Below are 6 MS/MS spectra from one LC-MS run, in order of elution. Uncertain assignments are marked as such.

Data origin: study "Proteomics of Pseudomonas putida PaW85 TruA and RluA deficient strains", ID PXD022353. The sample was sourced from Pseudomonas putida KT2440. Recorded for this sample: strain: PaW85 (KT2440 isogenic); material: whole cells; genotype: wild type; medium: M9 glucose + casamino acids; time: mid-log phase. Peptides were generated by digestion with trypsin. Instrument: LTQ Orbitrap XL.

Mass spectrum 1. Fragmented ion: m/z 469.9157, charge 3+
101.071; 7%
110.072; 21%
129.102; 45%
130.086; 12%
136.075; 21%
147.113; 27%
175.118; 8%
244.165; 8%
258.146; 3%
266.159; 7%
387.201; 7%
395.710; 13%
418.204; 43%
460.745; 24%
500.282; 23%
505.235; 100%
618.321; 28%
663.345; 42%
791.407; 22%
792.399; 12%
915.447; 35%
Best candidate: LNHKPAELSGGER, 90%
Chemical formula: C59H98N20O20 | Precursor error: -1.0 ppm | Source protein: Lipoprotein-releasing system ATP-binding protein LolD (lolD, Q88KY4) | Location: 140-152 | Stretches of unproven order: L1-K4, P5-E7, G10-E12
Explained peaks: 175.118 -> y1; 418.204 -> y4; 505.235 -> y5; 618.321 -> y6; 915.447 -> y9; 395.710 -> b7++; 387.201 -> b7-NH3++; 258.146 -> int LSG; 266.159 -> int HK; 110.072 -> imm(H)

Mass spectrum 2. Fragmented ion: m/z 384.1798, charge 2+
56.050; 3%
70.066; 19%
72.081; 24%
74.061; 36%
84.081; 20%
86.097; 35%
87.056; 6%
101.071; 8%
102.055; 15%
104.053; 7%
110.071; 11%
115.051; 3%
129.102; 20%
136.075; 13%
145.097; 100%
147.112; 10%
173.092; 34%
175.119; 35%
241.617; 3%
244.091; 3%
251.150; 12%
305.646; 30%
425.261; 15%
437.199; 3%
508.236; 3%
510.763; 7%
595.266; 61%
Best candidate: TASAMMR, 98%
Chemical formula: C29H54N10O10S2 | Precursor error: -2.0 ppm | Source protein: DNA-binding transcriptional repressor (csiR, Q88IU1) | Location: 203-209 | Stretches of unproven order: T1-A2
Explained peaks: 175.119 -> y1; 437.199 -> y3; 508.236 -> y4; 595.266 -> y5; 173.092 -> b2; 74.061 -> a1; 145.097 -> a2; 104.053 -> imm(M)

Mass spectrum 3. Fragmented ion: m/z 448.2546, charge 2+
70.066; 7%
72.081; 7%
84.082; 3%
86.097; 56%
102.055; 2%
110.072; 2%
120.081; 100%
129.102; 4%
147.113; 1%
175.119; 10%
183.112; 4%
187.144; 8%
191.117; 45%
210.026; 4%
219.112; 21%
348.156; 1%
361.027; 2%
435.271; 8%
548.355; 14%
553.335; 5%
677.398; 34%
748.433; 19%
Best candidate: FAELFLR, 99%
Chemical formula: C44H66N10O10 | Precursor error: -1.9 ppm | Source protein: Glucokinase (glk, Q88P42) | Location: 268-274 | Stretches of unproven order: F5-L6
Explained peaks: 175.119 -> y1; 435.271 -> y3; 548.355 -> y4; 677.398 -> y5; 748.433 -> y6; 219.112 -> b2; 348.156 -> b3; 191.117 -> a2; 86.097 -> imm(L/I); 102.055 -> imm(E); 120.081 -> imm(F)

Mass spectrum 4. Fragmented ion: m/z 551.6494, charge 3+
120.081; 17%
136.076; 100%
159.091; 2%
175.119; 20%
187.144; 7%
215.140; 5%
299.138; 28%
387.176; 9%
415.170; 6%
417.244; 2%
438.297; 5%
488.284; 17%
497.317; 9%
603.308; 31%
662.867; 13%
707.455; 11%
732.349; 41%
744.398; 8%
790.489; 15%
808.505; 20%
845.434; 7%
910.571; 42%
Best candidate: NLRLPLTIEDALER, 50% or NLRLPLTLEDALER, 50%
I/L variants: identical fragment masses.
Explained peaks for the first candidate: 175.119 -> y1; 417.244 -> y3; 488.284 -> y4; 603.308 -> y5; 732.349 -> y6; 845.434 -> y7; 497.317 -> b4; 707.455 -> b6; 808.505 -> b7; 790.489 -> b7-H2O; 187.144 -> int LT-CO; 215.140 -> int LT

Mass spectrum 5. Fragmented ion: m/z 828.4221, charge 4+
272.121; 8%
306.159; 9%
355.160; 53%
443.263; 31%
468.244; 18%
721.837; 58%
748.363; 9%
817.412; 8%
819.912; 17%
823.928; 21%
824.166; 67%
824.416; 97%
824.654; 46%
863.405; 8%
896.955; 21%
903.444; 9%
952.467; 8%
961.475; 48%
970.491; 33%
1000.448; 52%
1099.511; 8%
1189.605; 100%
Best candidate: STTLKEASEVTNKEGTLAHTLVHDALEEMR, 60% or something unlisted, 40%
Explained peaks: 306.159 -> y2; 748.363 -> y6; 1000.448 -> y8; 1099.511 -> y9; 896.955 -> y16++; 961.475 -> y17++; 952.467 -> y17-H2O++; 272.121 -> b3-H2O; 824.166 -> precursor-NH3++++; 443.263 -> int VTNK; 824.416 -> precursor-NH3++++ isotope

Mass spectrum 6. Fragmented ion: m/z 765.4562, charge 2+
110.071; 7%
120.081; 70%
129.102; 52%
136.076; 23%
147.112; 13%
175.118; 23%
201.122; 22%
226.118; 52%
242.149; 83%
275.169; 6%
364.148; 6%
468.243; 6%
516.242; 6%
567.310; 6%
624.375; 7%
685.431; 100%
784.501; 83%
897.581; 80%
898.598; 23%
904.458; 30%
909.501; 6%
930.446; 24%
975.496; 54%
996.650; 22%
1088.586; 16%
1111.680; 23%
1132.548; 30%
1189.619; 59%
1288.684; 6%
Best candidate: LGTFDVLVGINLLR, 90%
Chemical formula: C71H120N18O19 | Precursor error: +0.1 ppm | Source protein: UvrABC system protein B (uvrB, Q88LF9) | Location: 492-505 | Stretches of unproven order: L1-F4, G9-L13
Explained peaks: 175.118 -> y1; 685.431 -> y6; 784.501 -> y7; 897.581 -> y8; 996.650 -> y9; 1111.680 -> y10; 516.242 -> b5-H2O; 364.148 -> int TFD; 120.081 -> imm(F)